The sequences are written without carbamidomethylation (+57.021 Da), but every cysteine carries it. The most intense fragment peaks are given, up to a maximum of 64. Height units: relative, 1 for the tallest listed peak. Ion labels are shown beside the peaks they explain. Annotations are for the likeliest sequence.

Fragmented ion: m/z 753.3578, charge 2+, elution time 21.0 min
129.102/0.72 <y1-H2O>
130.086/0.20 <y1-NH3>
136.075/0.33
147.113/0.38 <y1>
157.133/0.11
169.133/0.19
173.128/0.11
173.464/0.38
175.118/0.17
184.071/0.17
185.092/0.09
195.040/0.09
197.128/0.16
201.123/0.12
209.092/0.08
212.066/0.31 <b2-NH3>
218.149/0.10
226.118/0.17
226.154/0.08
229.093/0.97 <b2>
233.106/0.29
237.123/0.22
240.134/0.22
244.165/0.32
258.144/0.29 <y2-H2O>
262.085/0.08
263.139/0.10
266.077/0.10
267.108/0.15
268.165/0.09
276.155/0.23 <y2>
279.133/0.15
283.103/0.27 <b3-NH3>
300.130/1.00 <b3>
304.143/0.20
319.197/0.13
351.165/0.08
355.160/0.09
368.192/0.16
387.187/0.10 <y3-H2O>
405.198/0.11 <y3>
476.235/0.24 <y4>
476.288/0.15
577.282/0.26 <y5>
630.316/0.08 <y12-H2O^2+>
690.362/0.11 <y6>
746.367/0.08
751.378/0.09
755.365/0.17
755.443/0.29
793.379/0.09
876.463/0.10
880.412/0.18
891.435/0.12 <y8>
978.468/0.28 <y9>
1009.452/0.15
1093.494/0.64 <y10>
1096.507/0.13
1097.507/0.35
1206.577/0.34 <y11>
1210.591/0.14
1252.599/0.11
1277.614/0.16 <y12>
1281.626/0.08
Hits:
1. NNAIDSSNLTAEEK 99%
PTMs: none
Elemental formula: C60H100N18O27
Calculated monoisotopic mass: 1504.7005 Da
Error: +0.3 ppm
Matched intensity: 50%
Bonds covered: 11 of 13
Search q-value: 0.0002

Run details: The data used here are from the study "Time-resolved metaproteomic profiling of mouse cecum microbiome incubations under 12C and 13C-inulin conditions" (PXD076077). Protease for the digest: trypsin. Which instrument and fragmentation? Orbitrap Fusion and HCD.